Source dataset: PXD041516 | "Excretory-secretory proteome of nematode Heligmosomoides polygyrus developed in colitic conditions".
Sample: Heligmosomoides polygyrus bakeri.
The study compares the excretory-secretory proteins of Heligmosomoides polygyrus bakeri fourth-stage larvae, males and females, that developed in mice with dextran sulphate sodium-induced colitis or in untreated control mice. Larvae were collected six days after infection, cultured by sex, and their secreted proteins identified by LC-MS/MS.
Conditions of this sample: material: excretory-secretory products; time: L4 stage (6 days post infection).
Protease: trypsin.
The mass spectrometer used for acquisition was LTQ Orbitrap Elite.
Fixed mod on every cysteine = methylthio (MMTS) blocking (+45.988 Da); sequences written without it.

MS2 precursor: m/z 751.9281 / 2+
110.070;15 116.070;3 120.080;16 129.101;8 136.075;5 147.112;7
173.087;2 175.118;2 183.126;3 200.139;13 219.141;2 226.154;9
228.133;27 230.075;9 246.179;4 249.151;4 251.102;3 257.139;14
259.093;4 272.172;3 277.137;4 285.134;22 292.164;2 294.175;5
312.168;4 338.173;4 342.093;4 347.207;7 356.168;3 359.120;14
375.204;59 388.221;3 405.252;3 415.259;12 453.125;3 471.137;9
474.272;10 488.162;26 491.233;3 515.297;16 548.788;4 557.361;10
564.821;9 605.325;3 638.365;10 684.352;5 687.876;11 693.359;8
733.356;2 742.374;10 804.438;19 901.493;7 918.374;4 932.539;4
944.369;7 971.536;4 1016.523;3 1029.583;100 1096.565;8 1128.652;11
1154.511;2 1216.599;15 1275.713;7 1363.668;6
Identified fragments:
- 120.080: immonium F
- 129.101: y1-H2O
- 136.075: immonium Y
- 147.112: y1
- 200.139: a2
- 226.154: int. PK
- 228.133: b2
- 347.207: a3
- 375.204: b3
- 388.221: y4
- 474.272: b4
- 515.297: y9^2
- 564.821: y10^2
- 638.365: y11^2
- 804.438: y7
- 932.539: y8
- 1029.583: y9
- 1128.652: y10
- 1275.713: y11
Possible peptides:
1) NLFVPKPYRPGSK: near certain
PTMs: none
Matched intensity: 53%
Backbone bonds with an ion: 7 of 12
Protein match: Extensin-like (HPBE_LOCUS25472, A0A183GS03)
Protein positions: 33-45
Organism: Heligmosomoides polygyrus
Order not shown by the fragments: N1-L2, P7-R9, P10-S12